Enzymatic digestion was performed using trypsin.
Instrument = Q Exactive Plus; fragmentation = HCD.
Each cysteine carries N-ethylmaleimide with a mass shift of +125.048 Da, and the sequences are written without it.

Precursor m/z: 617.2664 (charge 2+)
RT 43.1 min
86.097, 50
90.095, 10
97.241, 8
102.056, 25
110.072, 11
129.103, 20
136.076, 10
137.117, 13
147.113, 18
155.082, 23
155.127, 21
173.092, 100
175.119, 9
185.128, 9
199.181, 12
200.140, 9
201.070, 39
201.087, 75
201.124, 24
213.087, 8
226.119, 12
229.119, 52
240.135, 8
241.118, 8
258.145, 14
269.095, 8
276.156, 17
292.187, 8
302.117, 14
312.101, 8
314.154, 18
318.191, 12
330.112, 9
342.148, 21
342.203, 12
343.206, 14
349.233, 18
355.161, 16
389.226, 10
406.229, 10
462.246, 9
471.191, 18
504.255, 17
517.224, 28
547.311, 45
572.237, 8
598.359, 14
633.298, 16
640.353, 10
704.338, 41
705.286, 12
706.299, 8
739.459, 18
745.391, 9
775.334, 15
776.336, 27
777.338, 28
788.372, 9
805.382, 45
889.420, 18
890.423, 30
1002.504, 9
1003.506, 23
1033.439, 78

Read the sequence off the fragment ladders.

For precursor m/z 617.2664 and charge 2+: neutral mass 1232.518 Da.

y ladder from the C-terminus, baseline water + proton = 19.018:
y1 155.127: +136.109 = K(+8.01)
y2 318.191: +163.064 = Y
y3 389.226: +71.035 = A
y4 504.255: +115.029 = D
y5 633.298: +129.043 = E
y6 704.338: +71.040 = A
y7 805.382: +101.044 = T
y8 1033.439: +228.057 = C(+125.05)
Whole peptide (MH+) minus the last y ion: 200.09 = possibly A + E

Together the steps give {200.09}CTAEDAYK[Label:13C(6)15N(2)], with each open stretch written as its mass.

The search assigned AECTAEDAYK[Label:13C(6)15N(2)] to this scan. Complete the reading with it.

200.09 Da is AE, whose residues add up to 200.080.
Total: 1232.511 Da calculated, 1232.518 Da from the precursor.

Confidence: 99%
Fragment ions: 102.056 = Imm-E, 136.076 = Imm-Y, 137.117 = y(1)-H2O+, 155.127 = y(1)+, 173.092 = a(2)+, 201.087 = b(2)+, 318.191 = y(2)+, 389.226 = y(3)+, 504.255 = y(4)+, 517.224 = y(8)++, 633.298 = y(5)+, 704.338 = y(6)+, 805.382 = y(7)+, 1033.439 = y(8)+